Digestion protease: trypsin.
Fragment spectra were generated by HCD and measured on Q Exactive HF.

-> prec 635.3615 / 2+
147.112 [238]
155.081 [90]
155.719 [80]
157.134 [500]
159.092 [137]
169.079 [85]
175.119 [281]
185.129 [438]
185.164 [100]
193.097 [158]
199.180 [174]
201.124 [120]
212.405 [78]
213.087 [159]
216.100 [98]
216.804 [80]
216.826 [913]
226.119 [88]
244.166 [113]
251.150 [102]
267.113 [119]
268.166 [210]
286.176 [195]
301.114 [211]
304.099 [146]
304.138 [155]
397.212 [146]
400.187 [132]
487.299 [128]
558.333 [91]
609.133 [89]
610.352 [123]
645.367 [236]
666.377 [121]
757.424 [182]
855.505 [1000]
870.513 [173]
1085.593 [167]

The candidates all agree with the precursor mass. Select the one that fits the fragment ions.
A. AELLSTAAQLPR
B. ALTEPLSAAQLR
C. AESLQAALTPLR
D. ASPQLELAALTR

Option: B; peptide: ALTEPLSAAQLR.

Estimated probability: 0.99
Annotation: 157.134 -> a2 | 175.119 -> y1 | 185.129 -> b2 | 201.124 -> LS internal | 268.166 -> b3-18 | 286.176 -> b3 | 487.299 -> y4 | 558.333 -> y5 | 645.367 -> y6 | 855.505 -> y8 | 1085.593 -> y10
Looks chimeric with: DGQVIFPAPTPK/2 at m/z 635.35, with 147.112 -> y1 | 244.166 -> y2 | 301.114 -> b3 | 610.352 -> y6 | 757.424 -> y7 | 870.513 -> y8